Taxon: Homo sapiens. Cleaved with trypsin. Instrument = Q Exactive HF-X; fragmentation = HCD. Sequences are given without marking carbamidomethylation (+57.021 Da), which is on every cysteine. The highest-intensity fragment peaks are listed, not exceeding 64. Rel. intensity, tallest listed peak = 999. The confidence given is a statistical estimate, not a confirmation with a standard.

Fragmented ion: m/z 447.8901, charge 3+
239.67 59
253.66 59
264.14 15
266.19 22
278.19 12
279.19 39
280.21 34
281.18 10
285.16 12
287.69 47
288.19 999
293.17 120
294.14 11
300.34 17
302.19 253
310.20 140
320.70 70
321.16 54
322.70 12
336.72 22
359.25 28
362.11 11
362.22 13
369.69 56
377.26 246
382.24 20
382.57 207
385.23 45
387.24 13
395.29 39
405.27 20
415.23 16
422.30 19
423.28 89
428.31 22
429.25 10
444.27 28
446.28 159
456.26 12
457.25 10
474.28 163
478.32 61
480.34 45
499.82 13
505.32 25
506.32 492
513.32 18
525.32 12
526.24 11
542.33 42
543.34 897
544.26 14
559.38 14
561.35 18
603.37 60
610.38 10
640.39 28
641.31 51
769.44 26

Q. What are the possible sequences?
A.
1. FR[Label:13C(6)]LT[Phospho]PPS[Phospho]PVR[Label:13C(6)]	99%

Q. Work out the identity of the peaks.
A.
280.21  y2
377.26  y3
544.26  y4
641.31  y5
321.16  y5²⁺
369.69  y6²⁺
310.20  b2
423.28  b3
359.25  y3-H2O
446.28  y4-H3PO4
543.34  y5-H3PO4
640.39  y6-H3PO4
320.70  y6-H3PO4²⁺
293.17  b2-NH3
405.27  b3-H2O
506.32  b4-H3PO4
253.66  b4-H3PO4²⁺
603.37  b5-H3PO4
302.19  b5-H3PO4²⁺
395.29  a3
415.23  p-H3PO4³⁺
362.11  int PPS[Phospho]

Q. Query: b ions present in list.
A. b2 and b3.

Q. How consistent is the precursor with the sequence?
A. Calculation gives m/z 447.8888, hence an error of +2.9 ppm.